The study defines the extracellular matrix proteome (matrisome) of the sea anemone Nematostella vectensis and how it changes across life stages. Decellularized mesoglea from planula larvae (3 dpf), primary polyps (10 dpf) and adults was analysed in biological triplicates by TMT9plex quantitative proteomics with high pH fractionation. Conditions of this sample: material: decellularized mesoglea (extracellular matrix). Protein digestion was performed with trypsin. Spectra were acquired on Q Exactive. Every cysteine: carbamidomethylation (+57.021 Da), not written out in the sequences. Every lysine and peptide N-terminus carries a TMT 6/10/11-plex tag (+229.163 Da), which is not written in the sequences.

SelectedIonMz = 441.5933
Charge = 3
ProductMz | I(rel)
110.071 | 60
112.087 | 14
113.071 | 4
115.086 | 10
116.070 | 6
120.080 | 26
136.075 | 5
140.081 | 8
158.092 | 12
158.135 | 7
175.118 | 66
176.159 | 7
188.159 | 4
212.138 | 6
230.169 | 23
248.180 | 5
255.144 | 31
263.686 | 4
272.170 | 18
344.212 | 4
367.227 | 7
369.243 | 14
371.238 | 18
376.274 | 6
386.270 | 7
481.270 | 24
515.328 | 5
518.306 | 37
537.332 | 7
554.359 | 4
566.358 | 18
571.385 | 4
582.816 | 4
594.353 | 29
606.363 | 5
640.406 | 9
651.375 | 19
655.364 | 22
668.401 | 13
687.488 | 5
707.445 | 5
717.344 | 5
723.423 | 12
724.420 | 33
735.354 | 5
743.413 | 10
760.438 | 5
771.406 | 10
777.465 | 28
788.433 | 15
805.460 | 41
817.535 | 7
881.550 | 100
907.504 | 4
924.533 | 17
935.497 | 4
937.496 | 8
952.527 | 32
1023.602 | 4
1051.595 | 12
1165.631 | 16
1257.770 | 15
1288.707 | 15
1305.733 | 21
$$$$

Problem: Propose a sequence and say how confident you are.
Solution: RPANHFVPR
Assignment confidence: 0.99

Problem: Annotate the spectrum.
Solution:
110.071  H immonium
112.087  R-NH3 immonium
120.080  F immonium
158.092  y1-NH3
175.118  y1
230.169  tag ion
255.144  y2-NH3
272.170  y2
371.238  y3
386.270  b1
518.306  y4
537.332  b3-NH3
554.359  b3
640.406  a4
651.375  b4-NH3
655.364  y5
668.401  b4
777.465  a5
788.433  b5-NH3
805.460  b5
924.533  a6
935.497  b6-NH3
937.496  y8
952.527  b6
1023.602  a7
1051.595  b7

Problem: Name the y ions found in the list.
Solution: y1, y2, y3, y4, y5 and y8.